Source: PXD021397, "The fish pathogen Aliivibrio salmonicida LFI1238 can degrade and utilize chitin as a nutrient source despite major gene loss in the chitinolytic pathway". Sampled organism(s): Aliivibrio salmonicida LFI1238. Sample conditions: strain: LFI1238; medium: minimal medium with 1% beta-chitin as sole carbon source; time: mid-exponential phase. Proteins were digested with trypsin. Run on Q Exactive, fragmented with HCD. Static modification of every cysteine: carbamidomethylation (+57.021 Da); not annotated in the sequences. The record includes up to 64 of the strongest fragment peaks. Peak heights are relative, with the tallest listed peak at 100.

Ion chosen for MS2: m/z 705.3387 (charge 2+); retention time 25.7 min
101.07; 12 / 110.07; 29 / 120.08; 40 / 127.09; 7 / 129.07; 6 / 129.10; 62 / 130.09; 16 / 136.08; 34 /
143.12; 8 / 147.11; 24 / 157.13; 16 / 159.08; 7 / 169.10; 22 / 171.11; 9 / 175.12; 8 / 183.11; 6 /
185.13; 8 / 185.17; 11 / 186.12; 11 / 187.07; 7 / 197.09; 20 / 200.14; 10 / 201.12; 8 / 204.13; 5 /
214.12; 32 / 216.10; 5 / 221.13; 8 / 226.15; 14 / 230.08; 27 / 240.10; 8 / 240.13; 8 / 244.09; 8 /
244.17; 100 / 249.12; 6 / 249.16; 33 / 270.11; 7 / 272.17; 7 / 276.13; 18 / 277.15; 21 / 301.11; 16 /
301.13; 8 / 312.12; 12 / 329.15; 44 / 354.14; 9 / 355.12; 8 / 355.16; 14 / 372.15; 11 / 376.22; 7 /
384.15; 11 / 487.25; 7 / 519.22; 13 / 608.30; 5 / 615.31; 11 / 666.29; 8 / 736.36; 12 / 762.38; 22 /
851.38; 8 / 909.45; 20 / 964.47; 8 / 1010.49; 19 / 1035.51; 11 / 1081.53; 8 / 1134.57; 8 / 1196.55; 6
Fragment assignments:
ion	m/z
y1 +K	147.11
y2 +P	244.17
y4 +QD	487.25
y5 +Q	615.31
y6 +F	762.38
y7 +F	909.45
y8 +T	1010.49
y9 +A	1081.53
y10 +D	1196.55
b2 +VN	214.12
b3 +D	329.15
y1-H2O	129.10
y1-NH3	130.09
y2-H2O	226.15
b2-NH3	197.09
b3-NH3	312.12
a2	186.12
internal-NDA	301.11
internal-QQD	372.15
internal-FQQD	519.22
imm Q	101.07
imm F	120.08
Likeliest peptide: VNDATFFQQDPK
ID confidence: 0.99
Modifications: none; Chemical formula: C63H92N16O21; Explained intensity: 52%; Bonds covered: 9 of 11; From protein: ATP-binding protein Uup (uup, B6ELS0); Species: Aliivibrio salmonicida; Neutral mass: 1408.663 Da
Probable co-eluting peptide: YIVALDQGTTSSR [z=2] - y1 175.12, b2 277.15, b3 376.22, y6 608.30, y7 736.36, y8 851.38, y9 964.47, y10 1035.51, y11 1134.57